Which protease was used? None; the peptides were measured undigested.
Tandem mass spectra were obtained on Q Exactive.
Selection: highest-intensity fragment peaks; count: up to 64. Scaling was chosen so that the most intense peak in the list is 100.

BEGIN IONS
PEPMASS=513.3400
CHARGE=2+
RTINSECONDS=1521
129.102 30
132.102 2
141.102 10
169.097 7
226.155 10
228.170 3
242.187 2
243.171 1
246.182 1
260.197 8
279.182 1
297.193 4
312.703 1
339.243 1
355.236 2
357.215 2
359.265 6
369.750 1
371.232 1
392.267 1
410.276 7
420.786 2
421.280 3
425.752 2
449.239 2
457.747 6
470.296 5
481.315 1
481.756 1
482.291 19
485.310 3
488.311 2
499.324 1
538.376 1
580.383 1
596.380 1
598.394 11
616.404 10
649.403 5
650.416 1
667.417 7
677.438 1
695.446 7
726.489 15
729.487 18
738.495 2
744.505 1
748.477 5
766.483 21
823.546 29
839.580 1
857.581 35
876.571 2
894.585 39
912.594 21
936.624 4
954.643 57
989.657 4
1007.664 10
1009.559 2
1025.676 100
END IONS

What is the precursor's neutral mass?
The m/z less the proton mass (1.00728), all multiplied by 2, is 1024.665 Da.

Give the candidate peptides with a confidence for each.
APKLKEVKL (prob. 0.99)

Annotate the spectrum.
132.102: y1, 141.102: a2, 169.097: b2, 226.155: int. PK, 228.170: int. VK, 242.187: y2-H2O, 243.171: y2-NH3, 260.197: y2, 279.182: b3-H2O, 297.193: b3, 357.215: int. KEV, 359.265: y3, 371.232: int. LKE, 392.267: b4-H2O, 410.276: b4, 420.786: y7-NH3 2+, 470.296: y4-H2O, 485.310: int. KEVK, 488.311: y4, 499.324: int. KLKE, 538.376: b5, 596.380: int. PKLKE, 598.394: y5-H2O, 616.404: y5, 649.403: b6-H2O, 667.417: b6, 695.446: int. PKLKEV, 729.487: y6, 748.477: b7-H2O, 766.483: b7, 839.580: y7-H2O, 857.581: y7, 876.571: b8-H2O, 894.585: b8, 936.624: y8-H2O, 954.643: y8, 1025.676: precursor

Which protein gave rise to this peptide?
Serine/threonine-protein kinase RIO3 (RIOK3, O14730), residues 369 to 377.

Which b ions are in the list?
b2, b3, b4, b5, b6, b7 and b8.

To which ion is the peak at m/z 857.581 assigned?
Ion: y7. m/z: 857.581. Corresponds to the last 7 residues (KLKEVKL), charge 1+.

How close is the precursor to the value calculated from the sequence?
The calculated m/z equals 513.3395; accordingly, the error equals +1.0 ppm.